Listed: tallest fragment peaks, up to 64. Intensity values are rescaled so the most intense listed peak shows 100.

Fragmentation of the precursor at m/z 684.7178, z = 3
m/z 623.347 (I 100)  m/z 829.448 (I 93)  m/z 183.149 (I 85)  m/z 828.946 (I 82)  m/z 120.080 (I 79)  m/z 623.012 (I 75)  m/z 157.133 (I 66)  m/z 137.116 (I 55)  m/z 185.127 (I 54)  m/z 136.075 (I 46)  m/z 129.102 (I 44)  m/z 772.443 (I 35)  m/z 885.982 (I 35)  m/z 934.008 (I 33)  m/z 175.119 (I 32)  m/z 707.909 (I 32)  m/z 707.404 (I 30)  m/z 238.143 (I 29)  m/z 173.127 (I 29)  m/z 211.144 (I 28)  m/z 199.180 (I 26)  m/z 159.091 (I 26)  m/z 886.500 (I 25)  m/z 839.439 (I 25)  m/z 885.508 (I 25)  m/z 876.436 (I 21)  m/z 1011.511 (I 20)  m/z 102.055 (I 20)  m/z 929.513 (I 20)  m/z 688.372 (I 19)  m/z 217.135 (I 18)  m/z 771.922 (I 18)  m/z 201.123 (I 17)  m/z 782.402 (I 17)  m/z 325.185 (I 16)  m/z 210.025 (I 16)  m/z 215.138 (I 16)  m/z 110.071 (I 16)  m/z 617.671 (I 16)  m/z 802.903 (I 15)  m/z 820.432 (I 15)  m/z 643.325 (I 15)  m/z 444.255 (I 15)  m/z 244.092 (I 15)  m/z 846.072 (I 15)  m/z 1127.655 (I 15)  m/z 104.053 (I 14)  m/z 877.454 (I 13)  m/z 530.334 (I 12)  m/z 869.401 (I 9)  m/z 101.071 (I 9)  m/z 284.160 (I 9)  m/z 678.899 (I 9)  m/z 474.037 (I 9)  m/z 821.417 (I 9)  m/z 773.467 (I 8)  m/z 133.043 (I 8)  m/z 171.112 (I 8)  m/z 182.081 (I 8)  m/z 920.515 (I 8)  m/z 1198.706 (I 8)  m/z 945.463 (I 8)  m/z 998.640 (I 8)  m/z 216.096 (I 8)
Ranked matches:
1) LAPLN(deam)EGGTAELLNKEILR, probability 0.90
2) LAPLNEGGTAELLNKEILR selected as M+1, probability 0.10
Deamidation and a 13C precursor both add about 1 Da.
PTMs: deamidation on N5
Formula: C90H154N24O30
Monoisotopic mass: 2051.1263 Da
Precursor error: +2.6 ppm
Protein: Leucine zipper transcription factor-like protein 1 (LZTFL1, Q9NQ48)
Species: Homo sapiens
Measured neutral mass: 2051.132 Da
Residues whose order the peaks leave open: L1-A2, G8-T9, A10-E11, L12-K15, E16-L18
What each peak is (top candidate):
829.448 y(15)^2+
157.133 a(2)
185.127 b(2)
885.982 y(16)^2+
175.119 y(1)
707.909 y(13)^2+ iso1
707.404 y(13)^2+
102.055 E immonium
771.922 y(14)^2+
820.432 y(15)-18^2+
244.092 internal-EGG
877.454 y(16)-17^2+
530.334 y(4)
678.899 y(12)^2+
1198.706 y(10)
998.640 y(8)
216.096 internal-GGT

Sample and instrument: The sample was sourced from Homo sapiens. Conditions of this sample: material: UPS1 protein standard spike-in; dose: 600 fmol UPS1; method: Q Exactive shotgun LC-MS/MS. The proteins underwent trypsin digestion. Fragment ions were generated by HCD.